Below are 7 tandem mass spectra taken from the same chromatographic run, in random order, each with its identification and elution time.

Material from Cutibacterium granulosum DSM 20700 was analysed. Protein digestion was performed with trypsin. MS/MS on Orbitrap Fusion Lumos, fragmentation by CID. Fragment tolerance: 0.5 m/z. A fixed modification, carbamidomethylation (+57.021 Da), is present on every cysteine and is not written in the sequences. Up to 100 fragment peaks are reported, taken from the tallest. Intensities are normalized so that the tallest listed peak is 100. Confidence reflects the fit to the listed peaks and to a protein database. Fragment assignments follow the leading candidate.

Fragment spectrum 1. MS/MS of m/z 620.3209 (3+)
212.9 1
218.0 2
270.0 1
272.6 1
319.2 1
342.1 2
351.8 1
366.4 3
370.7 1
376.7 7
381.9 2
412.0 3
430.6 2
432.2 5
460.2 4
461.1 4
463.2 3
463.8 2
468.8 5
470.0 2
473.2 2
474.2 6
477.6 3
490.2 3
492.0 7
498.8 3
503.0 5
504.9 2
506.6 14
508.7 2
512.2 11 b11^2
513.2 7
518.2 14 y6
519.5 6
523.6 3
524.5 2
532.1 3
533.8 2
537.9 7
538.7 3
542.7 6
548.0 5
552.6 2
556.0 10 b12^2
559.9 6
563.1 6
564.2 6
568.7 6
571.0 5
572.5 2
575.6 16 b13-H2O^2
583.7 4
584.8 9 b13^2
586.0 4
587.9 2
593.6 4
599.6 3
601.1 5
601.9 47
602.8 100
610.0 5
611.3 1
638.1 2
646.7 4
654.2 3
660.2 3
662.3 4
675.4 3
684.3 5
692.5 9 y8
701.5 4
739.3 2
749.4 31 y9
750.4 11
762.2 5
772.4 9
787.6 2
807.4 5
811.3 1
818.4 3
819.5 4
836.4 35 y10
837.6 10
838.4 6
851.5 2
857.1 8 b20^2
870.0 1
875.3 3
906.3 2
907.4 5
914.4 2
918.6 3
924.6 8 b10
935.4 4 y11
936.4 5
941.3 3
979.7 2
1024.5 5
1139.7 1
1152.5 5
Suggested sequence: GKTMGHAGAIVSGSSGTAAAK
How sure: 99%
Eluted at 19.1 min

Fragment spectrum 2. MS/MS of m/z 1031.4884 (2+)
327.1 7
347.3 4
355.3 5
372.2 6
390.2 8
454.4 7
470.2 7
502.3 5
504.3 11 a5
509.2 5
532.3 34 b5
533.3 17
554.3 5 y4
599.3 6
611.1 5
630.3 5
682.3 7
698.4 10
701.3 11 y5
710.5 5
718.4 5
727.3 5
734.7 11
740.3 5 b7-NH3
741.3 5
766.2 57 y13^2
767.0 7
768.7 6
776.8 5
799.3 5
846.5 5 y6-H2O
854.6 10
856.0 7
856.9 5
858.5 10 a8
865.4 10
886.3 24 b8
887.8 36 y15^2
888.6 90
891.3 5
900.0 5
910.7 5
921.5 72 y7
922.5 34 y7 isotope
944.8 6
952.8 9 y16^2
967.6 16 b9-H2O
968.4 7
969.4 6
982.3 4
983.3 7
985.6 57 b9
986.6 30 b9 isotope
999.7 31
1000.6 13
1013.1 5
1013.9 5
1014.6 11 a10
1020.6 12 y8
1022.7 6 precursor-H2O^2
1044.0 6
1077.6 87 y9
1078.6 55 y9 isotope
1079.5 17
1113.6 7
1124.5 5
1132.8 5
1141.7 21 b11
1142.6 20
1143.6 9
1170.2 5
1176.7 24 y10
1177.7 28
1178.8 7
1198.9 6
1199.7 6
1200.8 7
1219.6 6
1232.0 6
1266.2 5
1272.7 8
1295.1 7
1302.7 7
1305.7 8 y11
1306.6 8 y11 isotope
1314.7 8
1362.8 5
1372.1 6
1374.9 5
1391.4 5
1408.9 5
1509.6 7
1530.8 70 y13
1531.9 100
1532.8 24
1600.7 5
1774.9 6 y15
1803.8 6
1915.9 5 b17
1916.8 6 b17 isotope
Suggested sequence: TGEPFPQEVGVGYM[+15.9949]YMLK
How sure: 90%
Not ruled out: TGEPFPQEVGVGYMYM[+15.9949]LK (confidence 5%)
Eluted at 64.1 min

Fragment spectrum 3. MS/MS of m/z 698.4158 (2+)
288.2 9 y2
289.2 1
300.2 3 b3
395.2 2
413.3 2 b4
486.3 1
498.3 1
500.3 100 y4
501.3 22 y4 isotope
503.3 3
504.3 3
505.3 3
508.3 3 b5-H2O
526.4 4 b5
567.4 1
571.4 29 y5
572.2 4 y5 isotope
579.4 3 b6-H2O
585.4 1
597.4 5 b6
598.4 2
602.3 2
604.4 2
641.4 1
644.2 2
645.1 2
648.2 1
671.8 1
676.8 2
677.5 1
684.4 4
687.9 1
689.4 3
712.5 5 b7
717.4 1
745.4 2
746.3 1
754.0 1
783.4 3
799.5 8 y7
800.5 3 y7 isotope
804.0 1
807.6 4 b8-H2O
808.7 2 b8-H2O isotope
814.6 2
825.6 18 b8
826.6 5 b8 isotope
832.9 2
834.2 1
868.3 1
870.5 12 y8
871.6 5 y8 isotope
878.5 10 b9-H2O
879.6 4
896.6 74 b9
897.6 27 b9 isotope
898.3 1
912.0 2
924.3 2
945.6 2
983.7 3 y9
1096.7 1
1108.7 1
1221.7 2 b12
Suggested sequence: SLVLLADLAPDIR
How sure: 99%
Eluted at 72.3 min

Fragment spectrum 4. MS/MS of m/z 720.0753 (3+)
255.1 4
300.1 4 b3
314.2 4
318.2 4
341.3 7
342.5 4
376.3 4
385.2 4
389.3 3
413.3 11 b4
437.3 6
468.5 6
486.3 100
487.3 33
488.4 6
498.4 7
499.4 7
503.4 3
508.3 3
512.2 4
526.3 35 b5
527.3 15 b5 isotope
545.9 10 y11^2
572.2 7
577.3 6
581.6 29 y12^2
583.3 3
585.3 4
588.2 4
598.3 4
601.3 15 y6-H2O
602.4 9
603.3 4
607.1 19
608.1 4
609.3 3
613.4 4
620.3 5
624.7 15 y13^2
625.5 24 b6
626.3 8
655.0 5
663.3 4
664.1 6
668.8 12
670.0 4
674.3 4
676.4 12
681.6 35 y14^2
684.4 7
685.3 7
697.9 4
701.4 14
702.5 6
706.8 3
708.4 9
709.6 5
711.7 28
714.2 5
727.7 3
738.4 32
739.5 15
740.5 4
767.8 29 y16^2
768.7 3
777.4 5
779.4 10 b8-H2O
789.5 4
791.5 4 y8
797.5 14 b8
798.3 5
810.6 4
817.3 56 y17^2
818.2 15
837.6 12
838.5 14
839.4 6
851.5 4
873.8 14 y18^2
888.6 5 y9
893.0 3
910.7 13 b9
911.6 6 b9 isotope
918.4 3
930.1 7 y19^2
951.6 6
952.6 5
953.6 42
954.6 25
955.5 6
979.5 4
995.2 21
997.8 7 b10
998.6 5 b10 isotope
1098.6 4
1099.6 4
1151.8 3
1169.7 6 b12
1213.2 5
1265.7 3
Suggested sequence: VAELIVTALSATTPATTASGKR
How sure: 99%
Eluted at 57.3 min

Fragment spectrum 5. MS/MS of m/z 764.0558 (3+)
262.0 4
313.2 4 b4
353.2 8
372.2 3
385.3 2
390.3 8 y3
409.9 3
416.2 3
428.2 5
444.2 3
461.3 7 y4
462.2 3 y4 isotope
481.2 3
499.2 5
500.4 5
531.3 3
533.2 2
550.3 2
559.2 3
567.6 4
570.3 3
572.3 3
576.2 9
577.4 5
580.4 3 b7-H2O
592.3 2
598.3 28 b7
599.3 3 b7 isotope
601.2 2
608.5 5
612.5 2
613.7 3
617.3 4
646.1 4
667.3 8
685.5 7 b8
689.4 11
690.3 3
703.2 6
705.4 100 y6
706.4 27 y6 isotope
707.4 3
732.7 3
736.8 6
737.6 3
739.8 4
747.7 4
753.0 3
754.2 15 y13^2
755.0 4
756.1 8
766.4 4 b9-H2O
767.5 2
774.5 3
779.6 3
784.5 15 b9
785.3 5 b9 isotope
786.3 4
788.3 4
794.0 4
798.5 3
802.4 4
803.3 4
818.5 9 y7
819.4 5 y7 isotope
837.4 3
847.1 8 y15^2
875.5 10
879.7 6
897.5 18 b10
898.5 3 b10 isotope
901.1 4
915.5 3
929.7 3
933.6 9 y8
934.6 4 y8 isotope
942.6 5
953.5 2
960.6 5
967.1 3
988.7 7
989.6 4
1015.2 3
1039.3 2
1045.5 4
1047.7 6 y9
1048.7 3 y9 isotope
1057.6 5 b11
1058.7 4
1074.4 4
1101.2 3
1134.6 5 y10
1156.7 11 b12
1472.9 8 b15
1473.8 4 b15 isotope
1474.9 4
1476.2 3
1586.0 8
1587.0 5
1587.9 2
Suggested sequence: AAGLDAVSVLCVSNDLPFAQSR
How sure: 99%
Eluted at 73.6 min

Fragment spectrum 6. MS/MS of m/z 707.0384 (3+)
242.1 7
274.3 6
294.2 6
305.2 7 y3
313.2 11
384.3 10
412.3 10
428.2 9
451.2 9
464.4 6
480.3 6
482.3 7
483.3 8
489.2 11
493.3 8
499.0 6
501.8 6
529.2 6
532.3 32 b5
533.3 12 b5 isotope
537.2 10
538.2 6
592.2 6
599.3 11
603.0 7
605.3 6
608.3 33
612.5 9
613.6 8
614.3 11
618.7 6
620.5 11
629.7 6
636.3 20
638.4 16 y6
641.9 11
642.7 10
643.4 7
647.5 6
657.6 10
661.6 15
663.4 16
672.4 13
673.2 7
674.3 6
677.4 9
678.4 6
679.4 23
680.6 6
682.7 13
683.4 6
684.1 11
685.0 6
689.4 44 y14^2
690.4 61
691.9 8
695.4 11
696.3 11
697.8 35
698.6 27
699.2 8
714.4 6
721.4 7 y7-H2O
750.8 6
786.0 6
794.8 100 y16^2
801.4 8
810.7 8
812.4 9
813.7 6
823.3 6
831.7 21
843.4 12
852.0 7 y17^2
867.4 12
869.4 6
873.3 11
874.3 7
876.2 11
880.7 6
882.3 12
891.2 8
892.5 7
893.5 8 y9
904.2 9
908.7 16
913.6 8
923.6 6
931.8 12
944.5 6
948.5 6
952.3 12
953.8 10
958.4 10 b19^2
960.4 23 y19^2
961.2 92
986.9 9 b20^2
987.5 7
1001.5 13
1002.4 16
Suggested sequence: AKGCDPIGGTLRPGTYVATGK
How sure: 99%
Eluted at 31.2 min

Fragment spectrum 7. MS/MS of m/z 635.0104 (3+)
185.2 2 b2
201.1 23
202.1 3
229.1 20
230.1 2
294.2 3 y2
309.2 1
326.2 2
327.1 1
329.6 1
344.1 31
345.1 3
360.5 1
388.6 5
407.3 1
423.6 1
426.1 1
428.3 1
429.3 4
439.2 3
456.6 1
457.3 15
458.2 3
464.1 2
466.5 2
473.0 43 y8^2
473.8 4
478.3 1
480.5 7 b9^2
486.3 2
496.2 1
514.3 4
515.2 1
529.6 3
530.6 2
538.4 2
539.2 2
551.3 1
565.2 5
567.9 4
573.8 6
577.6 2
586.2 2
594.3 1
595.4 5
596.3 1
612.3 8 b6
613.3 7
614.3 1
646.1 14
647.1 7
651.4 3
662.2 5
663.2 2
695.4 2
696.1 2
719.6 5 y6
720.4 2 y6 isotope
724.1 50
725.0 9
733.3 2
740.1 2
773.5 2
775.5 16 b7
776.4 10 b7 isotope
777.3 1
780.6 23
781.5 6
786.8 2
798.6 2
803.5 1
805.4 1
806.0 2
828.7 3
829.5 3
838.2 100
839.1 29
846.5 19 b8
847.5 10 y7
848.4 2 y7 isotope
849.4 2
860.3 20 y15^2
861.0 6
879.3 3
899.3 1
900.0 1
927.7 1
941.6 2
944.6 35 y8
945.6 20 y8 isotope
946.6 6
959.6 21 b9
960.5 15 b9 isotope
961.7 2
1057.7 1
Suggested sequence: LAPGSWYALPQSPQLFK
How sure: 99%
Eluted at 68.4 min